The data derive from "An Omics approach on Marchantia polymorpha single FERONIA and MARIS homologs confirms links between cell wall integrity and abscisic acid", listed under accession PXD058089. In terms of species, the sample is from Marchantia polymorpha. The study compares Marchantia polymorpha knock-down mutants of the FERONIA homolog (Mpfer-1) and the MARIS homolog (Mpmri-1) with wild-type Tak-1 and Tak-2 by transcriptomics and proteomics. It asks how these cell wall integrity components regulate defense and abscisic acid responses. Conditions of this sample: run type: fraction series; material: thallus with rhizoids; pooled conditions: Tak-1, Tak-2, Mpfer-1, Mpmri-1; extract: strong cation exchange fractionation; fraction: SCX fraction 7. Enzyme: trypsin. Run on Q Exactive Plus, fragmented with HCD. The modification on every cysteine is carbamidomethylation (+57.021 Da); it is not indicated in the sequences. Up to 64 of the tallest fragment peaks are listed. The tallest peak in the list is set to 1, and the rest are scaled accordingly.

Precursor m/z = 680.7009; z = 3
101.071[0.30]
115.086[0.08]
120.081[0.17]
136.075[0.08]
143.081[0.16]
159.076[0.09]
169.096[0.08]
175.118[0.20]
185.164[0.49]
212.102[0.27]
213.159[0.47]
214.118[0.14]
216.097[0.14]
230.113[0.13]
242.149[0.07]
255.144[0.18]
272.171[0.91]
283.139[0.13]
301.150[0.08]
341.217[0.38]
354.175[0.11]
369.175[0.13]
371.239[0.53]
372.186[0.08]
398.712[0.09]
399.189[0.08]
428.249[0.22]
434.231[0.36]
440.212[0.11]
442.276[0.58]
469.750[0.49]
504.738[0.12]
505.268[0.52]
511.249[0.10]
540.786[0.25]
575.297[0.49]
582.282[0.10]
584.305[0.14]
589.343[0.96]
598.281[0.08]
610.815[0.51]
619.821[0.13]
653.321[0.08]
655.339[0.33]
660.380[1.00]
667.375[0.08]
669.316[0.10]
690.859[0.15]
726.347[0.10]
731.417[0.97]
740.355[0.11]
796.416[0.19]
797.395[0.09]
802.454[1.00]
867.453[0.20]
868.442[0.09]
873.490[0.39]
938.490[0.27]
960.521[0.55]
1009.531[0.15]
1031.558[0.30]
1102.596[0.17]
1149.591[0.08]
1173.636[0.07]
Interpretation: VLQSPAAEAAAASAAAAFAVPR
Estimated probability: 0.99
Molecular formula: C90H146N26O28; Calculated mass: 2039.0800 Da; Precursor mass error: +0.4 ppm; Residues whose order the peaks leave open: V1-L2, P5-A7
Peak labels:
802.454 → y8
660.380 → y6
731.417 → y7
589.343 → y5
272.171 → y2
442.276 → y4
960.521 → y10
371.239 → y3
185.164 → a2
213.159 → b2
873.490 → y9
341.217 → b3
101.071 → immonium Q
1031.558 → y11
212.102 → int(AAS-H2O)
938.490 → b10
428.249 → b4
867.453 → b9
175.118 → y1
796.416 → b8
255.144 → y2-NH3
1102.596 → y12
120.081 → immonium F
143.081 → int(AA)
1009.531 → b11
214.118 → int(AAA)
216.097 → int(QS)
230.113 → int(AAS)
369.175 → int(PAAE)
440.212 → int(PAAEA)
511.249 → int(PAAEAA)
159.076 → int(AS)
1149.591 → b13-H2O
169.096 → int(PA)
301.150 → int(AAAS)
667.375 → b7
115.086 → int(AA-CO)
242.149 → int(LQ)
1173.636 → y13